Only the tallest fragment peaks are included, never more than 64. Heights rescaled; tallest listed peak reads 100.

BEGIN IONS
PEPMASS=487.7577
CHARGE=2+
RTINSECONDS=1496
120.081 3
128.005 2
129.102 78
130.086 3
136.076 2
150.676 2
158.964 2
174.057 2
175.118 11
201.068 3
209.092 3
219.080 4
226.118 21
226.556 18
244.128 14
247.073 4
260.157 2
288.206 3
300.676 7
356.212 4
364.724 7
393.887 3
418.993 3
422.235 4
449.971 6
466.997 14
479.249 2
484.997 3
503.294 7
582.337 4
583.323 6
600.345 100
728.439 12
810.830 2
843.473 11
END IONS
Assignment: MDKPTNIR
P(correct): 99%
Formula: C40H71N13O13S; Precursor error: -0.7 ppm; Bond coverage: 6 of 7; From protein: Elongation factor 2 (FOMPIDRAFT_1023239, S8E972); Observed mass: 973.501 Da; Peptide ends: one end was not made by the enzyme; Residues whose order the peaks leave open: T5-N6
Peak identities: y5 600.35, int(DK) 244.13, y6 728.44, y1 175.12, y7 843.47, y4 503.29, y6++ 364.72, y5++ 300.68, y5-NH3 583.32, y5-H2O 582.34, b2 247.07, y7++ 422.24, y6-NH3++ 356.21, a2 219.08, y2 288.21, prec-NH3++ 479.25

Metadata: Sample species: Fomitopsis pinicola. The protein sample was treated with trypsin for digestion. Data were collected on Orbitrap Exploris 480.